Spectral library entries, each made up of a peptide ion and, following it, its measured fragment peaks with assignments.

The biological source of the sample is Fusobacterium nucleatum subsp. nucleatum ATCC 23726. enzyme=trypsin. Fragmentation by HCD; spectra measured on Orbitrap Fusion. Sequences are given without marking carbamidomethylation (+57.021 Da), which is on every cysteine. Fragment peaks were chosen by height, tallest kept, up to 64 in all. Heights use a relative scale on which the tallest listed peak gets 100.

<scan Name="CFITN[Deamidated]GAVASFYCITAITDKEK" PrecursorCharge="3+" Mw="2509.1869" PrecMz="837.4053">
<mz_array>173.439 189.101 215.139 217.097 235.097 244.093 246.131 258.143 263.084 276.155 280.112 282.107 288.136 308.107 315.164 327.130 343.160 345.158 386.209 393.198 404.249 405.262 416.217 421.192 426.203 428.203 444.212 446.211 458.250 474.219 497.233 519.284 522.250 539.287 602.304 620.328 621.323 671.338 733.412 759.391 765.329 804.451 864.402 905.499 935.432 937.989 957.527 995.501 1004.472 1018.578 1045.505 1045.988 1070.576 1178.613 1341.673 1488.748 1489.782 1490.809 1575.780 1576.772 1577.814 1646.816 1648.787 1745.942</mz_array>
<intensity_array>38 6 5 7 4 10 3 3 7 5 100 4 3 49 4 7 5 4 3 6 6 3 4 16 6 3 8 3 3 3 5 6 3 3 4 17 5 4 11 4 6 12 5 26 3 4 4 5 3 10 5 4 3 19 15 7 6 3 12 13 8 16 6 3</intensity_array>
<annotation>"" "" "internal-IT" "" "" "internal-N[Deamidated]GA" "" "y2-H2O" "" "y2" "a2" "" "" "b2" "" "" "internal-N[Deamidated]GAV" "" "" "a3" "y3" "" "" "b3" "" "" "" "internal-CITA" "" "internal-TDKE" "" "y4" "" "" "" "y5" "" "y11 2+" "y6" "" "b7" "y7" "b8" "y8" "b9" "" "" "" "" "y9" "y19 2+" "" "" "y10" "y11" "y12" "" "" "y13" "y13 isotope" "" "y14" "" ""</annotation>
</scan>
Confidence: good